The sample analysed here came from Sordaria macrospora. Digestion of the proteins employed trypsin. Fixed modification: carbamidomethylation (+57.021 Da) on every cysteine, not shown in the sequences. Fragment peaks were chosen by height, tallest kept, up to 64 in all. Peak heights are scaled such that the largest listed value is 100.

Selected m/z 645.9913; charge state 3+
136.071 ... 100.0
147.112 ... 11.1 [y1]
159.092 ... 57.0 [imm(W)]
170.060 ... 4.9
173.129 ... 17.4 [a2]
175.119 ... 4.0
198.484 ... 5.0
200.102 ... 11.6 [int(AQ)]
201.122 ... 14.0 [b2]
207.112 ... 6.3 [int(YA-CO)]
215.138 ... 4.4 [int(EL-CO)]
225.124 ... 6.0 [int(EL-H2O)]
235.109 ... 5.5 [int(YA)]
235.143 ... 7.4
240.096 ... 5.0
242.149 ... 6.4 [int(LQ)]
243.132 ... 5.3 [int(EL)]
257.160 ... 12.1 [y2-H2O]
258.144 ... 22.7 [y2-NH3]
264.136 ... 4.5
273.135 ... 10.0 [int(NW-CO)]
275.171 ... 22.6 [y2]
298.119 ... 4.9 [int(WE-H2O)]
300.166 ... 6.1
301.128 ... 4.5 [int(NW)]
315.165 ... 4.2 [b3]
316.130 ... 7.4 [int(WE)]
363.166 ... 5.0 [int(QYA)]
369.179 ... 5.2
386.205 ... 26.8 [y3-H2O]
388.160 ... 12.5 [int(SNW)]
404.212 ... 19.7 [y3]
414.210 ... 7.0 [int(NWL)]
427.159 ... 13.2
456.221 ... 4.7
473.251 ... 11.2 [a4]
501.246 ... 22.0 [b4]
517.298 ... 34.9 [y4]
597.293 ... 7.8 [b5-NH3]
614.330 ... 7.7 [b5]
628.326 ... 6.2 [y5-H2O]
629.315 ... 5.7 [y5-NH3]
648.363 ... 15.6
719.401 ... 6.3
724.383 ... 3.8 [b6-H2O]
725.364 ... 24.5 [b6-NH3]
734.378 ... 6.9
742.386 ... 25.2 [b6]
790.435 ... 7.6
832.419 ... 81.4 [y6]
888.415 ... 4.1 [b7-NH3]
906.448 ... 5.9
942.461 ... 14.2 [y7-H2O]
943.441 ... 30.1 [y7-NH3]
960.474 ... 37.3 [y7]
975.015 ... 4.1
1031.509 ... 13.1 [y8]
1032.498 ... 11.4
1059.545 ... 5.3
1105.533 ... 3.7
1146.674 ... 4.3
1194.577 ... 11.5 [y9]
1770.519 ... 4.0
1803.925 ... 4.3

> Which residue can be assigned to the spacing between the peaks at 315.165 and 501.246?
The gap amounts to 186.081; the matching residue is tryptophan (W) at residue mass 186.079.

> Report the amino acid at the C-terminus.
K, that is, lysine.

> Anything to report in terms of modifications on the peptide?
No, none to report.

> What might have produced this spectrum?
LSNWLQYAQWELEQK
Probability correct: 0.99

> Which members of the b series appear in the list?
b2, b3, b4, b5 and b6.

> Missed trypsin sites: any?
Missed cleavages: none.

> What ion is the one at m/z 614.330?
m/z: 614.330 | Ion: b5 | Description: the first 5 residues (LSNWL), charge 1+